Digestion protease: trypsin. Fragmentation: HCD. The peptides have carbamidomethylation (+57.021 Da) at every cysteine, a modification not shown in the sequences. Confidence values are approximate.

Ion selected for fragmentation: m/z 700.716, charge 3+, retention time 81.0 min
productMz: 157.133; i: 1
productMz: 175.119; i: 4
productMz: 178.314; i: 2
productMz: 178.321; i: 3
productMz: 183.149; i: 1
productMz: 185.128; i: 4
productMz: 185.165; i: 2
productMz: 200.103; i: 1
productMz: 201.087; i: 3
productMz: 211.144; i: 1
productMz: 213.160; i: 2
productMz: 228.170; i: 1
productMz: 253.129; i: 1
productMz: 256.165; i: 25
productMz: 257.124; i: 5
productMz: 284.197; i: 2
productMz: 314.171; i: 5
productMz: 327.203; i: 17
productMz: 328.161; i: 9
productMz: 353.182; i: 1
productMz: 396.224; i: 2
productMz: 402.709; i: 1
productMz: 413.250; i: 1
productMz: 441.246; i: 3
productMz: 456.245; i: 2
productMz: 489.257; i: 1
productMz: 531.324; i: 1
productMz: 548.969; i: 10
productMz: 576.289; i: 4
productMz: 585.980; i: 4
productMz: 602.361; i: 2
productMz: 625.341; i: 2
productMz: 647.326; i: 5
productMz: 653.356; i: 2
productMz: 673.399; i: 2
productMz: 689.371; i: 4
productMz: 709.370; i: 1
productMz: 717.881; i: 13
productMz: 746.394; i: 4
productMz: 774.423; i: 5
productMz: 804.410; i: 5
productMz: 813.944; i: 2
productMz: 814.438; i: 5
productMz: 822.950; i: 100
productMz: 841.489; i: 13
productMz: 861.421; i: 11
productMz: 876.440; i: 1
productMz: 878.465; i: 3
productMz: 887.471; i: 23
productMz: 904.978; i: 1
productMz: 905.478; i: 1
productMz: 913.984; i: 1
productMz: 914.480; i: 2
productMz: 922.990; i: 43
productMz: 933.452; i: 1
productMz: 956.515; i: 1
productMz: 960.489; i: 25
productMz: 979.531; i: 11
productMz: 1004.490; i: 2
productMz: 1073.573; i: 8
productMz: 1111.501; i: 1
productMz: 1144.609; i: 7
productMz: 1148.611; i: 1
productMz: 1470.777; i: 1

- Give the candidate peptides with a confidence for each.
    [+43.0058]-VIAEPLGGAHRDPAAAAATIR | 85%

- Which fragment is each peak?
  822.950 y17^2, 922.990 y19^2, 256.165 b2, 887.471 y18^2, 327.203 b3, 717.881 y15^2, 841.489 y9, 979.531 y20^2, 774.423 y16^2, 814.438 y17-17^2, 314.171 internal IAE, 689.371 y14^2, 185.128 internal IA, 175.119 y1, 201.087 internal AE, 878.465 y18-18^2, 625.341 y12^2, 813.944 y17-18^2, 914.480 y19-17^2, 673.399 y7, 602.361 y6, 396.224 internal PLGGA, 456.245 b4, 653.356 y20^3, 531.324 y5, 157.133 internal IA-28, 183.149 internal PL-28, 913.984 y19-18^2, 211.144 internal PL, 228.170 a2, 956.515 y10, 709.370 y15-17^2